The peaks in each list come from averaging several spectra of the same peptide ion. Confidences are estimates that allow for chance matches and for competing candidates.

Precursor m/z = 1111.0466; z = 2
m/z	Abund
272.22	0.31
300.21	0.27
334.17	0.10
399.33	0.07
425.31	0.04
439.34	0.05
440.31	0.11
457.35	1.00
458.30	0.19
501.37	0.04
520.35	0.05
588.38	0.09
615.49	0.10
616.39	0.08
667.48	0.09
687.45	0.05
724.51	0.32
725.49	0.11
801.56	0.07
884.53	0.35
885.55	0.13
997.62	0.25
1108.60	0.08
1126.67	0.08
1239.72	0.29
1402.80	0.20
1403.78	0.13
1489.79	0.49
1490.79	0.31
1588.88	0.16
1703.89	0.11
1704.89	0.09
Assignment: WLAFDVSYNQLC[Carbamidomethyl]GPIPQGR
Match probability: 0.99
Alternative assignments: nothing close
Modifications: carbamidomethylation on C12
Molecular formula: C101H149N27O28S
Residues whose order the peaks leave open: W1-L2, A3-F4, N9-Q10, P14-I15, P16-R19
Annotated peaks: 457.35 -> y4, 667.48 -> y6, 724.51 -> y7, 884.53 -> y8, 997.62 -> y9, 1239.72 -> y11, 1402.80 -> y12, 1489.79 -> y13, 1588.88 -> y14, 1703.89 -> y15, 300.21 -> b2, 439.34 -> y4-H2O, 440.31 -> y4-NH3, 1108.60 -> y10-NH3, 501.37 -> b4-NH3, 615.49 -> b5-H2O, 801.56 -> b7-H2O, 272.22 -> a2, 458.30 -> y4 iso1, 725.49 -> y7 iso1, 885.55 -> y8 iso1, 1403.78 -> y12 iso1, 1490.79 -> y13 iso1, 1704.89 -> y15 iso1

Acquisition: The analysed material came from Zea mays. Tandem mass spectra were obtained by HCD. The fragment scans are low resolution (about ±0.5 m/z).